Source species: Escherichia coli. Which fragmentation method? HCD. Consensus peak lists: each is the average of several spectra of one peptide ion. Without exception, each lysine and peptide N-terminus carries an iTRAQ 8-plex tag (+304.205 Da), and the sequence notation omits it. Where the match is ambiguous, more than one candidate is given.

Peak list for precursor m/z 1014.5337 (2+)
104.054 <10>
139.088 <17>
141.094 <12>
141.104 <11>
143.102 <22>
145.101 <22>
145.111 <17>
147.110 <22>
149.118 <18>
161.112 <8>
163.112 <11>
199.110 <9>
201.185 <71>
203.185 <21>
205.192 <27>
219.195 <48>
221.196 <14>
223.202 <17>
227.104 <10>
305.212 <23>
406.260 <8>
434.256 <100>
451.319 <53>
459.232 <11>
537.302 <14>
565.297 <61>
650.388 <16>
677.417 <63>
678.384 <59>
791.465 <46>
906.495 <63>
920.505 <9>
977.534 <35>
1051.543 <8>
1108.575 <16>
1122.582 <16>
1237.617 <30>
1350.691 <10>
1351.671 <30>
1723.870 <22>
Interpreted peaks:
* 451.319 = y1
* 677.417 = y3
* 920.505 = y5
* 1051.543 = y6
* 1122.582 = y7
* 1350.691 = y9
* 434.256 = b1
* 565.297 = b2
* 678.384 = b3
* 791.465 = b4
* 906.495 = b5
* 977.534 = b6
* 1108.575 = b7
* 1237.617 = b8
* 1351.671 = b9
* 406.260 = a1
* 537.302 = a2
* 650.388 = a3
* 199.110 = internal PE-CO
* 227.104 = internal PE
* 104.054 = imm M
* 305.212 = whole tag
ID: EMLLDAMENPEK
Certainty: 0.99
Alternatives: none in contention
Chemical formula: C73[13C]14H146N20[15N]2O28S2
Monoisotopic mass: 2027.0529 Da
Matched intensity: 64%
Cleavages seen: 10 of 11
From protein: Formate acetyltransferase 1 (pflB, P09373)
Residues: 714-725
Order not shown by the fragments: P10-E11